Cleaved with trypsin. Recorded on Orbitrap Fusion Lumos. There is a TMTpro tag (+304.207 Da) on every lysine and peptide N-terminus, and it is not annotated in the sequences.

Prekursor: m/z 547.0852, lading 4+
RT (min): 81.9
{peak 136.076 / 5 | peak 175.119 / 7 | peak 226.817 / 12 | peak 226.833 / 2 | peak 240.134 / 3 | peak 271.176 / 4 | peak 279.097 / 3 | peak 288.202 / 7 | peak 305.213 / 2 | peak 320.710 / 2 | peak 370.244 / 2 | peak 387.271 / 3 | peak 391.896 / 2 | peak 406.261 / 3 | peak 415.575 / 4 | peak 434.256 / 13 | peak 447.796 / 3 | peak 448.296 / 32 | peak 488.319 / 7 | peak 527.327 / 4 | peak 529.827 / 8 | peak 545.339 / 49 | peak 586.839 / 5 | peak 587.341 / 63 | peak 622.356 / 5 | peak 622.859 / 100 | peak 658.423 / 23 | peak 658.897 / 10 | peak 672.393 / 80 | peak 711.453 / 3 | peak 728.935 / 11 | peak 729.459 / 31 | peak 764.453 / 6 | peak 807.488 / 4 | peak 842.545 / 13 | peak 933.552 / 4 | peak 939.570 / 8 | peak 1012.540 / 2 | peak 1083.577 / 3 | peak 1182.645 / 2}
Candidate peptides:
1) TGKYDAVIALGTVIR	confident
Mods: only the fixed ones; Precursor mass error: -0.5 ppm; Explained intensity: 86%; Residues whose order the peaks leave open: G2-K3
Interpreted peaks: immonium Y = 136.076, y1 = 175.119, y2-NH3 = 271.176, YD internal = 279.097, y2 = 288.202, whole tag = 305.213, y6-H2O++ = 320.710, y3-NH3 = 370.244, y3 = 387.271, b1 = 406.261, b3++ = 448.296, y4 = 488.319, y5-H2O = 527.327, b4++ = 529.827, y5 = 545.339, b5++ = 587.341, b6++ = 622.859, y6 = 658.423, b7++ = 672.393, y7-H2O = 711.453, b8++ = 728.935, y7 = 729.459, b9++ = 764.453, y8 = 842.545